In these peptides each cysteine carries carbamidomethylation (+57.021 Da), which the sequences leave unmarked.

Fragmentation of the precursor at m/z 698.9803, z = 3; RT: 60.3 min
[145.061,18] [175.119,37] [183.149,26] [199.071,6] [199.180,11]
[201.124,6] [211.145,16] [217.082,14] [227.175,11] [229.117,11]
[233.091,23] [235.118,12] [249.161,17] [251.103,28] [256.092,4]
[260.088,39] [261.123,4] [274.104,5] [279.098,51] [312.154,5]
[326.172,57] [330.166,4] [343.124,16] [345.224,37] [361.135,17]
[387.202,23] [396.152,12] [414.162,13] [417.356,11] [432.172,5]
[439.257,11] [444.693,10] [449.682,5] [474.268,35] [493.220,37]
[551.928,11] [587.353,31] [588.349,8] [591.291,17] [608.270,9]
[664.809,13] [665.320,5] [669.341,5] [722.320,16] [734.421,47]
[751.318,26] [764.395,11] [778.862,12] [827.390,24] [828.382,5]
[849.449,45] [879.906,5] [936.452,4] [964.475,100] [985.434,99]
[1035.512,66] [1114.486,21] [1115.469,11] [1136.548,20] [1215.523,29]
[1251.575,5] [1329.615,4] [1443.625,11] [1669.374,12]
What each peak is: 175.12 is y(1), 387.20 is y(3), 591.29 is y(5), 751.32 is y(6), 444.69 is y(7)^2, 985.43 is y(8), 493.22 is y(8)^2, 1114.49 is y(9), 1215.52 is y(10), 608.27 is y(10)^2, 664.81 is y(11)^2, 1443.63 is y(12), 722.32 is y(12)^2, 778.86 is y(13)^2, 827.39 is y(14)^2, 551.93 is y(14)^3, 279.10 is b(2), 251.10 is a(2), 414.16 is a(3), 312.15 is int DLT-H2O, 326.17 is int PLD, 330.17 is int DLT, 439.26 is int PLDL
Assignment: YDYPLDLTEPHCGFPDR
Match confidence: very high
Other candidates: none found
Modifications: only the fixed ones | Explained intensity: 43% | Bonds covered: 13 of 16 | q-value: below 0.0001 | Protein match: Larval serum protein 1 alpha chain (Lsp1alpha, P11995) | Protein positions: 686-702 | Protein's organism: Drosophila melanogaster | Observed mass: 2093.919 Da
Probably co-isolated: SGDTADDFIEGLR (2+, m/z 698.32): 145.06 is b(2), 260.09 is b(3), 345.22 is y(3), 361.14 is b(4), 432.17 is b(5), 474.27 is y(4), 587.35 is y(5), 734.42 is y(6), 849.45 is y(7), 964.48 is y(8), 1035.51 is y(9)

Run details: The biological material was derived from Drosophila melanogaster. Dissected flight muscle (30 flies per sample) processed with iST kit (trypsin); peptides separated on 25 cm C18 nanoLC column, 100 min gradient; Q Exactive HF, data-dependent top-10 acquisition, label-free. Sample details: material: flight muscle. Protease: trypsin. Precursors were fragmented using HCD; instrument: Q Exactive HF.